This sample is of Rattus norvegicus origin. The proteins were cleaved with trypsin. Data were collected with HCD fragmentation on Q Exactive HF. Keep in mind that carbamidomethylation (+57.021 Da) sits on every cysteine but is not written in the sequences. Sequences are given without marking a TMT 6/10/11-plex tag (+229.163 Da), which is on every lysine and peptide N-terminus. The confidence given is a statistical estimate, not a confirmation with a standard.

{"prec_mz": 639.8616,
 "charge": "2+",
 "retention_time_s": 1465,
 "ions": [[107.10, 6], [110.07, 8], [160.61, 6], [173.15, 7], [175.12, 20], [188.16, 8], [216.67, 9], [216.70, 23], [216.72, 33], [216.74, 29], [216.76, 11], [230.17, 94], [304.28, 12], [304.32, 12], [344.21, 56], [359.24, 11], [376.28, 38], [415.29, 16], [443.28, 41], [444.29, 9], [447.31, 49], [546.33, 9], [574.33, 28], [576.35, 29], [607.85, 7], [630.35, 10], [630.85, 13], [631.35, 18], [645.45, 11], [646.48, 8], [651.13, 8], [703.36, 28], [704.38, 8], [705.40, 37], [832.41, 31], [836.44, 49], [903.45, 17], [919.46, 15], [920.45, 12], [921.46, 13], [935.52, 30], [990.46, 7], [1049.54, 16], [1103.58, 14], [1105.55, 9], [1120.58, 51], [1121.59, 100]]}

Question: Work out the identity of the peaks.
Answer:
376.28,y1
447.31,y2
576.35,y3
705.40,y4
836.44,y5
935.52,y6
344.21,b1
443.28,b2
574.33,b3
703.36,b4
832.41,b5
903.45,b6
359.24,y1-NH3
415.29,a2
546.33,a3
630.85,p-H2O(2+)
631.35,p-NH3(2+)
230.17,tag ion

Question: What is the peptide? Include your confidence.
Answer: NVMEEAK 0.99

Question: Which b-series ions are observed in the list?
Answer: b1, b2, b3, b4, b5 and b6.

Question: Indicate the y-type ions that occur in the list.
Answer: y1, y2, y3, y4, y5 and y6.